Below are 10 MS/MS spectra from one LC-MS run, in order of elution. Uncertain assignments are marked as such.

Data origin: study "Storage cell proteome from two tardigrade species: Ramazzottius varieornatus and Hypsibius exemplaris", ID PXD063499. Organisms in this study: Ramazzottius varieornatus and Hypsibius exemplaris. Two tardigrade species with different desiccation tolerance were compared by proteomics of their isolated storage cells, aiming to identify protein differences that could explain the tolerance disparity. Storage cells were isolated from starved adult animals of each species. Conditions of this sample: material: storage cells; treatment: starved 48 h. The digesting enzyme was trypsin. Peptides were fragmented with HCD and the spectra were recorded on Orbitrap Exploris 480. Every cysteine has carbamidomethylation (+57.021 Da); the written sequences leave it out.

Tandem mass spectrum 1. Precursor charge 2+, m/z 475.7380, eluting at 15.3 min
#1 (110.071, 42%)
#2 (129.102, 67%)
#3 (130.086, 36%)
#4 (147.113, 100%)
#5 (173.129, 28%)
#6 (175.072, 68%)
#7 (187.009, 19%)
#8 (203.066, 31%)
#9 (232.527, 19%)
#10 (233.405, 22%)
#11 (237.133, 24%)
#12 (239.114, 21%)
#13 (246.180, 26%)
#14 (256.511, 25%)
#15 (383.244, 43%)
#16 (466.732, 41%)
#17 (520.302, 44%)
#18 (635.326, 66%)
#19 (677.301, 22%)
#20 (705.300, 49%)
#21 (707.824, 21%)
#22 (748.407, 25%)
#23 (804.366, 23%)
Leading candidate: DSLDHHVK
Confidence in the match: 0.99
Modifications: none
Precursor mass error: -0.3 ppm
Backbone bonds with an ion: 6 of 7
Precursor neutral mass: 949.461 Da
Fragment ions: imm. H = 110.071; y1-H2O = 129.102; y1-NH3 = 130.086; y1 = 147.113; a2 = 175.072; b2 = 203.066; int(HV) = 237.133; y2 = 246.180; y3 = 383.244; precursor-H2O^2+ = 466.732; y4 = 520.302; y5 = 635.326; a6 = 677.301; b6 = 705.300; y6 = 748.407; b7 = 804.366

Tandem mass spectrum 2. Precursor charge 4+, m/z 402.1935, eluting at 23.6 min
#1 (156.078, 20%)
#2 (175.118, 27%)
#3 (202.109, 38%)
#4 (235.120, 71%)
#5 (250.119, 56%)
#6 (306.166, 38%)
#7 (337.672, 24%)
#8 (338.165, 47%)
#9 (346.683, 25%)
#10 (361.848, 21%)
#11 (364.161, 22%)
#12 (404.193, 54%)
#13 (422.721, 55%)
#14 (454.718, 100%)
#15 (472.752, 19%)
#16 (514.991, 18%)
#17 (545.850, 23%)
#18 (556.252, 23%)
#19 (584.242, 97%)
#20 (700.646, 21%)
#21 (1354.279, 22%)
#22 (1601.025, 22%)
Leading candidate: PHEYGLTDQM[+15.9949]NKR picked at isotope +1
Confidence in the match: 0.99
Modifications: oxidation on M10
Backbone bonds with an ion: 7 of 12
Precursor neutral mass: 1604.745 Da (M+1 peak)
Fragment ions: y1 = 175.118; b2 = 235.120; y5-NH3^2+ = 338.165; y5^2+ = 346.683; b3 = 364.161; y6^2+ = 404.193; y7^2+ = 454.718; a5 = 556.252; b5 = 584.242

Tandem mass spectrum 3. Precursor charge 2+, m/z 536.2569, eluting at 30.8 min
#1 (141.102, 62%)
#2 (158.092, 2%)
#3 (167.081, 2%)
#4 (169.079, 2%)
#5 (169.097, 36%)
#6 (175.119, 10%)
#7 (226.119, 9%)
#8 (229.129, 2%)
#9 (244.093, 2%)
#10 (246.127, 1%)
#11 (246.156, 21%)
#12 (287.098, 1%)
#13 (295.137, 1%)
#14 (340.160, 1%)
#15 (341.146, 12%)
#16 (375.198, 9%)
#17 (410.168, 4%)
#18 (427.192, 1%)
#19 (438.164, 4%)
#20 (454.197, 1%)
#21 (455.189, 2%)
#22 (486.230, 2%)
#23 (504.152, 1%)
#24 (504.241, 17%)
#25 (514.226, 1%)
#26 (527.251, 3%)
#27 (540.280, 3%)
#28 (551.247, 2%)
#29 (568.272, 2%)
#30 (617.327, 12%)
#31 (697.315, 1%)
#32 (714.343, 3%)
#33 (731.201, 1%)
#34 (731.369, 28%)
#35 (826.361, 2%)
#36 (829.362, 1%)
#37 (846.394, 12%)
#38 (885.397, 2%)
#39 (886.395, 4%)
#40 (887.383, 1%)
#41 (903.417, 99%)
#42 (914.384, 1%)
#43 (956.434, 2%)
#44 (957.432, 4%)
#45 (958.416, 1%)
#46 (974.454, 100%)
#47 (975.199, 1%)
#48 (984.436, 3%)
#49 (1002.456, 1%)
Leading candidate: PAGDNLEEAR
Confidence in the match: 0.99
Modifications: none
Precursor mass error: -0.0 ppm
Backbone bonds with an ion: 9 of 9
Precursor neutral mass: 1070.499 Da
Fragment ions: a2 = 141.102; y1-NH3 = 158.092; b2 = 169.097; y1 = 175.119; b3 = 226.119; y2-NH3 = 229.129; int(AGD) = 244.093; y2 = 246.156; int(GDN) = 287.098; b4 = 341.146; y3 = 375.198; a5 = 427.192; b5-NH3 = 438.164; b5 = 455.189; y4-H2O = 486.230; y4 = 504.241; precursor-H2O^2+ = 527.251; a6 = 540.280; b6-NH3 = 551.247; b6 = 568.272; y5 = 617.327; b7 = 697.315; y6-NH3 = 714.343; y6 = 731.369; b8 = 826.361; y7-NH3 = 829.362; y7 = 846.394; y8-NH3 = 886.395; y8 = 903.417; y9-NH3 = 957.432; y9 = 974.454

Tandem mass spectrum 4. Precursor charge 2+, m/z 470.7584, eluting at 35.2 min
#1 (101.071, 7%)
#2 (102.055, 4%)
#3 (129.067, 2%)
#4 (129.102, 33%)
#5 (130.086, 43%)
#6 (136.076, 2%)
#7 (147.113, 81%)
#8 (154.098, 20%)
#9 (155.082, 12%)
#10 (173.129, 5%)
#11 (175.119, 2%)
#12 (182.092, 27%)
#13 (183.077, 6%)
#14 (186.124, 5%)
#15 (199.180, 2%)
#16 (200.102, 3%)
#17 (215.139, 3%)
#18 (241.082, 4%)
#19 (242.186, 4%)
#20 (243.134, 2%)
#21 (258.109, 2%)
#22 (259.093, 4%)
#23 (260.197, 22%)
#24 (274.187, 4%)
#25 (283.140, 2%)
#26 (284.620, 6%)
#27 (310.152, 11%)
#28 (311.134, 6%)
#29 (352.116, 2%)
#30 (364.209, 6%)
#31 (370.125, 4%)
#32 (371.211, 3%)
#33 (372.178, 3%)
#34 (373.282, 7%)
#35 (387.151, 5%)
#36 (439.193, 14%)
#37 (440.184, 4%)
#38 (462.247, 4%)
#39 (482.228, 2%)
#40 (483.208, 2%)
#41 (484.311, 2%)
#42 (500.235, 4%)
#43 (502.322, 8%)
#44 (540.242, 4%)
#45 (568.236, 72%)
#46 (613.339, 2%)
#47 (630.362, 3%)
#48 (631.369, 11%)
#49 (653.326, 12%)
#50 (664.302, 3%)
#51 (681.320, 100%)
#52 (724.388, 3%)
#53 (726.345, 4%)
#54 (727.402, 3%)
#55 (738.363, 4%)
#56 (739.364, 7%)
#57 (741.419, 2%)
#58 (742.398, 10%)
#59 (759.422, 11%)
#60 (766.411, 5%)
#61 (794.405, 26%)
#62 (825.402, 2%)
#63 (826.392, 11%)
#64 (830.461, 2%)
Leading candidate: no confident match
Precursor neutral mass: 939.502 Da

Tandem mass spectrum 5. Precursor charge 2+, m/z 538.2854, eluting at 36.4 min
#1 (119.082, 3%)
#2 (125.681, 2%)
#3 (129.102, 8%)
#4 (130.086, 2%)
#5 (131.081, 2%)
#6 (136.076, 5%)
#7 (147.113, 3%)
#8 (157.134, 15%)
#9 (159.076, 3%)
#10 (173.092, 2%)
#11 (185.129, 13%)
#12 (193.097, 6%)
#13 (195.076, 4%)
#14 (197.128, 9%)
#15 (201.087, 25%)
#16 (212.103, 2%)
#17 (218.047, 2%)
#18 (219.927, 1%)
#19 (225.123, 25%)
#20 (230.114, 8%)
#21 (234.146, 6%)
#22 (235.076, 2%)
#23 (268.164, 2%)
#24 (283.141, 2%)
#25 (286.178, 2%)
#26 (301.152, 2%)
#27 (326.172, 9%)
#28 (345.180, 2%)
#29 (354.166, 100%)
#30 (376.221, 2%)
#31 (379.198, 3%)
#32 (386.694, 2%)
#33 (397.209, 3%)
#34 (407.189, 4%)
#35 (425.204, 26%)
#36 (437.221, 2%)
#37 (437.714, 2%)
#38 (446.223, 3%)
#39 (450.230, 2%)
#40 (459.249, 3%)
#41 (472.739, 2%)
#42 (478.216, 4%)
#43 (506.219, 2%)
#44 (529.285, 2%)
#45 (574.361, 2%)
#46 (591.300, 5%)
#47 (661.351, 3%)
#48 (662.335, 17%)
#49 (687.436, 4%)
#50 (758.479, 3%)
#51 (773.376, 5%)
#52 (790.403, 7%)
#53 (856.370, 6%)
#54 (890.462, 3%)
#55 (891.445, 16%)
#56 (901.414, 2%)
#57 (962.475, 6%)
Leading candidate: LATQALDQ[+0.9840]SK
Confidence in the match: 0.98
Modifications: deamidation on Q8
Precursor mass error: +0.5 ppm
Backbone bonds with an ion: 8 of 9
Precursor neutral mass: 1074.556 Da
Fragment ions: y1-H2O = 129.102; y1-NH3 = 130.086; y1 = 147.113; a2 = 157.134; b2 = 185.129; y2 = 234.146; b3-H2O = 268.164; int(ATQ-H2O) = 283.141; b3 = 286.178; int(ATQ) = 301.152; y3-H2O = 345.180; y7-H2O^2+ = 386.694; b4-NH3 = 397.209; y8-H2O^2+ = 437.221; y8-NH3^2+ = 437.714; y8^2+ = 446.223; y9-H2O^2+ = 472.739; y4 = 478.216; precursor-H2O^2+ = 529.285; y5 = 591.300; y6 = 662.335; y7-NH3 = 773.376; y7 = 790.403; y8 = 891.445; y9 = 962.475

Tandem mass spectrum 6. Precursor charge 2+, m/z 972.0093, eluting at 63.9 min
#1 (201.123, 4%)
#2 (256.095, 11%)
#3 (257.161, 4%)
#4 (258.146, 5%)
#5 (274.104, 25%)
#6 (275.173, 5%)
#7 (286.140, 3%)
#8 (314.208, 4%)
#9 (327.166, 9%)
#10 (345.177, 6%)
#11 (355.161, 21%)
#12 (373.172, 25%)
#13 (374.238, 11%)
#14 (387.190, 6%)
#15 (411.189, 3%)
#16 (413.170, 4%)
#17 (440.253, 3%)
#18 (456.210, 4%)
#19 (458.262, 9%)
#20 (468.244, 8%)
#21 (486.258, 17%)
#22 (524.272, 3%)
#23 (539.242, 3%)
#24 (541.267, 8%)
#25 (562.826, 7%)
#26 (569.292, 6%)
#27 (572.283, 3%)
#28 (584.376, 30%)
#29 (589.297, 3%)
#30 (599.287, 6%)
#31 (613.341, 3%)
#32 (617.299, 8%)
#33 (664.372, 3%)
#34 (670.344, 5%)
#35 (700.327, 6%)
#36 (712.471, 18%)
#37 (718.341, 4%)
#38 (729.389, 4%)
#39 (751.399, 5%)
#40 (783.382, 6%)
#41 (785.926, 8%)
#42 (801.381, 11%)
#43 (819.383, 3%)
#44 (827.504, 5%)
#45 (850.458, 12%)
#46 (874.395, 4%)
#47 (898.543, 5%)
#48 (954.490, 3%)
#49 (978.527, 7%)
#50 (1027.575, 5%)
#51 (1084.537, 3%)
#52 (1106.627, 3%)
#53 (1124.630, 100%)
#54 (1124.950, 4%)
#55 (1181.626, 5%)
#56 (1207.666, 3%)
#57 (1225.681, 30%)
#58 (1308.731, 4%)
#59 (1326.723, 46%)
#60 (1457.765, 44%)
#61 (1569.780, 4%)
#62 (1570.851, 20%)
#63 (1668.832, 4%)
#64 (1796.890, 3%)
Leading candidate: GDTVLMTTPEADKPIVQK
Confidence in the match: 0.99
Modifications: none
Precursor mass error: -2.1 ppm
Backbone bonds with an ion: 14 of 17
Precursor neutral mass: 1942.004 Da
Fragment ions: int(TV) = 201.123; b3-H2O = 256.095; y2-H2O = 257.161; y2-NH3 = 258.146; b3 = 274.104; y2 = 275.173; int(TVL) = 314.208; a4 = 345.177; b4-H2O = 355.161; b4 = 373.172; y3 = 374.238; a5 = 458.262; b5-H2O = 468.244; b5 = 486.258; y10^2+ = 562.826; y5 = 584.376; a6 = 589.297; b6-H2O = 599.287; y11^2+ = 613.341; b6 = 617.299; b7-H2O = 700.327; y6 = 712.471; b7 = 718.341; y13^2+ = 729.389; y14^2+ = 785.926; b8-H2O = 801.381; b8 = 819.383; y7 = 827.504; y8 = 898.543; y9 = 1027.575; y10-H2O = 1106.627; y10 = 1124.630; y11-H2O = 1207.666; y11 = 1225.681; y12-H2O = 1308.731; y12 = 1326.723; y13 = 1457.765; b15 = 1569.780; y14 = 1570.851; b16 = 1668.832; b17 = 1796.890

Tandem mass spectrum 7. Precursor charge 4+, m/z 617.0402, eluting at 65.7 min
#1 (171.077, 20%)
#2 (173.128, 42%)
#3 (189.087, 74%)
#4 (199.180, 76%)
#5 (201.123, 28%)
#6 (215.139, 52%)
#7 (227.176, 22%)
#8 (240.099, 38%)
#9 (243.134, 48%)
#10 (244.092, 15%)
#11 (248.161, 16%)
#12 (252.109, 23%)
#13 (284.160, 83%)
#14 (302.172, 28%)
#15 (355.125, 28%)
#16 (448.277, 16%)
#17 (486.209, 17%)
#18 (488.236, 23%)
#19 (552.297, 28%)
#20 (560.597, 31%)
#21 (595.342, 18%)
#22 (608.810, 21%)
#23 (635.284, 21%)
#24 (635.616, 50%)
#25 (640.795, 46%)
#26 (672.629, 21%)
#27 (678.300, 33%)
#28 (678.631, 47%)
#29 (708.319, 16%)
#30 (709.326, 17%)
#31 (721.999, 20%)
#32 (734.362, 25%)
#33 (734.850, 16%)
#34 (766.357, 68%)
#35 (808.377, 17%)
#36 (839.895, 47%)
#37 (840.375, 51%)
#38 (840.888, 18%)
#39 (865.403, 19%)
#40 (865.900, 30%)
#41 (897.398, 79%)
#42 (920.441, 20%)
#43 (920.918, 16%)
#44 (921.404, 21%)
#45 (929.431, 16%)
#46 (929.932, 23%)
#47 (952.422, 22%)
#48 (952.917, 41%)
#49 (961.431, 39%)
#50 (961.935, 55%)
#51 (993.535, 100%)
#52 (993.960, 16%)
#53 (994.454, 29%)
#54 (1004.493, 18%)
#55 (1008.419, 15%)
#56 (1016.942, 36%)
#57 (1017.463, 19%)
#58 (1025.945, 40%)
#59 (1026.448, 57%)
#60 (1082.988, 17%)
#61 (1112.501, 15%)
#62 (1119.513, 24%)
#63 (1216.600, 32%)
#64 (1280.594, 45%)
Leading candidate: TSIIEQDFGGHPAQFEEEM[+15.9949]RK
Confidence in the match: 0.99
Modifications: oxidation on M19
Precursor mass error: -0.5 ppm
Backbone bonds with an ion: 10 of 20
Precursor neutral mass: 2464.132 Da
Fragment ions: b2-H2O = 171.077; b2 = 189.087; int(GGH) = 252.109; b3-H2O = 284.160; b3 = 302.172; y10^2+ = 640.795; y11^2+ = 709.326; y18^3+ = 721.999; y13^2+ = 766.357; y14^2+ = 839.895; y15-CH4SO^2+ = 865.403; y15-CH4SO^2+ isotope = 865.900; y15^2+ = 897.398; y16-CH4SO^2+ = 929.431; y16-CH4SO^2+ isotope = 929.932; y16-H2O^2+ = 952.422; y16-NH3^2+ = 952.917; y16^2+ = 961.431; y16^2+ isotope = 961.935; y17-H2O^2+ = 1016.942; y17^2+ = 1025.945; y17^2+ isotope = 1026.448; y8 = 1112.501; y10-CH4SO = 1216.600; y10 = 1280.594

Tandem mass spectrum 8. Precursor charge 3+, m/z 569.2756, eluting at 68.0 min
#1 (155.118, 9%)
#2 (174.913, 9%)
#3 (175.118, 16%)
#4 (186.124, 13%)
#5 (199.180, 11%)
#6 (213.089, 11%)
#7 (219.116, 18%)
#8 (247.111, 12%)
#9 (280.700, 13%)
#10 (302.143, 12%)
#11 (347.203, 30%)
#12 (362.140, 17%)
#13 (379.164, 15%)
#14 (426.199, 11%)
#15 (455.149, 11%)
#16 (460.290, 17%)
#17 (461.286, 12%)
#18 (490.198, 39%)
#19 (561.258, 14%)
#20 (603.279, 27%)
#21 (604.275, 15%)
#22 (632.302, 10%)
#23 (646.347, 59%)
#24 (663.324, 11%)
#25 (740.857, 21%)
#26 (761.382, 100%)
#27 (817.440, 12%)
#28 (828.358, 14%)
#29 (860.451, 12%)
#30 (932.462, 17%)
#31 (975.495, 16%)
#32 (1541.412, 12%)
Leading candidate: M[+15.9949]VDQLQN[+0.9840]VDGELATR
Confidence in the match: 0.65
Other candidates: M[+15.9949]VDQLQ[+0.9840]NVDGELATR (confidence 0.10); M[+15.9949]VDQLQNVDGELATR picked at isotope +1 (confidence 0.10)
A deamidated peptide is hard to tell from a heavier isotope of the unmodified one.
Precursor neutral mass: 1704.805 Da
Fragment ions under the best match: y1 = 175.118; a2 = 219.116; b2 = 247.111; y3 = 347.203; b3 = 362.140; b4-CH4SO = 426.199; y4 = 460.290; b4 = 490.198; b5 = 603.279; y6 = 646.347; y7 = 761.382; b7-H2O = 828.358; y8 = 860.451

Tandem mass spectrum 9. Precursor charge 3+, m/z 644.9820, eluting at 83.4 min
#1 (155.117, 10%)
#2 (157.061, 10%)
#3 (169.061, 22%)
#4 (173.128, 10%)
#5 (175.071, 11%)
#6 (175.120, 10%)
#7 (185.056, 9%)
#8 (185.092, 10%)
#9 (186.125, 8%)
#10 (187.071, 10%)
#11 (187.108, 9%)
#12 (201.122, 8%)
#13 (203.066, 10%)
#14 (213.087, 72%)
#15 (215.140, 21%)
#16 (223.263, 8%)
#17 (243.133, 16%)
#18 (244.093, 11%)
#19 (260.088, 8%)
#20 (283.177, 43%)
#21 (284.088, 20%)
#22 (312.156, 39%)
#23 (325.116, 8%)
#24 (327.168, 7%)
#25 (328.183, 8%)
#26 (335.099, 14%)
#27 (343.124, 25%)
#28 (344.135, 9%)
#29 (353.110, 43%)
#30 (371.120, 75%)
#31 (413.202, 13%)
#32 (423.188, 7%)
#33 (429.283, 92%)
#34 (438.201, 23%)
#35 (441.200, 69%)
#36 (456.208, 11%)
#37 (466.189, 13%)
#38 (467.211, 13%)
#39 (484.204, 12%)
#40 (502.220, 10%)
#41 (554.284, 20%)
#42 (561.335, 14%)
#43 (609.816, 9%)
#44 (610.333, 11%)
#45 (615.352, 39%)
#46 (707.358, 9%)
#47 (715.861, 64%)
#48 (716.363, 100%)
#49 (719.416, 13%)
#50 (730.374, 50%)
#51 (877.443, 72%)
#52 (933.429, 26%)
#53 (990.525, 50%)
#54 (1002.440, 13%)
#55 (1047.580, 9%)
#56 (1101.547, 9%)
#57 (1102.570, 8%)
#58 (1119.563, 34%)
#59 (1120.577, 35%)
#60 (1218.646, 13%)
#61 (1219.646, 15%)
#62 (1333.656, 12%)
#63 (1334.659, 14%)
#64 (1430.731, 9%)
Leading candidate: EGDSLPDVEIFDGEPGKK picked at isotope +1
Confidence in the match: 0.99
Modifications: none
Backbone bonds with an ion: 10 of 17
Precursor neutral mass: 1931.924 Da (M+1 peak)
Fragment ions: b2-H2O = 169.061; int(SL-CO) = 173.128; int(DS-CO) = 175.071; int(DS-H2O) = 185.056; int(PD-CO) = 185.092; int(GK) = 186.125; b2 = 187.071; int(SL) = 201.122; int(DS) = 203.066; int(PD) = 213.087; y4^2+ = 215.140; int(EI) = 243.133; int(GDS) = 260.088; int(PGK) = 283.177; b3-H2O = 284.088; int(PDV) = 312.156; b4-H2O = 371.120; int(DSLP) = 413.202; y4 = 429.283; int(PDVE) = 441.200; b5-H2O = 484.204; b5 = 502.220; int(PDVEI) = 554.284; y11^2+ = 609.816; y6 = 615.352; y13-NH3^2+ = 707.358; y13^2+ = 715.861; y13^2+ isotope = 716.363; y7 = 730.374; y8 = 877.443; y9 = 990.525; y10-H2O = 1101.547; y10 = 1119.563; y11 = 1218.646; y11 isotope = 1219.646; y12 = 1333.656; y12 isotope = 1334.659; y13 = 1430.731

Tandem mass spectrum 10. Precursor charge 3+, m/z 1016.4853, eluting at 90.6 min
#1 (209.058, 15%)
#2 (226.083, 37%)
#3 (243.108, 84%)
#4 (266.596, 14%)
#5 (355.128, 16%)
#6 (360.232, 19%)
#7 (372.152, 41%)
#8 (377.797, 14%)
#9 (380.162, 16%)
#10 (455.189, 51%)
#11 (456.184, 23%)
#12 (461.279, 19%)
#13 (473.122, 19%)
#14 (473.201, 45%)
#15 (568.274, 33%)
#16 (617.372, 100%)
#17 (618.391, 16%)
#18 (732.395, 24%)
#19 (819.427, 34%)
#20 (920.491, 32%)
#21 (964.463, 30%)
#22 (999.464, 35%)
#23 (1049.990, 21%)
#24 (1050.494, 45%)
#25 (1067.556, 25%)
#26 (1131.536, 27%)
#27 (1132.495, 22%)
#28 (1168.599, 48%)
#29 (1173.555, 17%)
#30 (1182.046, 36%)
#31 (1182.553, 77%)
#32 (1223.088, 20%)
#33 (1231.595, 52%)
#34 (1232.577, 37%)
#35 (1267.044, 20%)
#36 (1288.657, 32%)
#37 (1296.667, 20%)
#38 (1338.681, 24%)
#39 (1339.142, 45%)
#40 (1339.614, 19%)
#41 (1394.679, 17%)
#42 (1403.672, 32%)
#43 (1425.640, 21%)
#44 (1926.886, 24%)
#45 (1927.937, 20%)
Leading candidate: NQETIVTYTATGDDLEQTFTSN[+0.9840]GVTGKR
Confidence in the match: 0.99
Modifications: deamidation on N22
Precursor mass error: -0.9 ppm
Backbone bonds with an ion: 18 of 27
Precursor neutral mass: 3046.434 Da
Fragment ions: b2-NH3 = 226.083; b2 = 243.108; b3-NH3 = 355.128; y3 = 360.232; b3 = 372.152; b4-H2O = 455.189; y4 = 461.279; b4 = 473.201; b5-H2O = 568.274; y6 = 617.372; y7 = 732.395; y8 = 819.427; y9 = 920.491; y19^2+ = 999.464; y20^2+ = 1049.990; b9 = 1050.494; y10 = 1067.556; y21^2+ = 1131.536; y11 = 1168.599; y22-NH3^2+ = 1173.555; y22^2+ = 1182.046; y22^2+ isotope = 1182.553; y23-NH3^2+ = 1223.088; y23^2+ = 1231.595; y12 = 1296.667; y26-NH3^2+ = 1394.679; y18 = 1926.886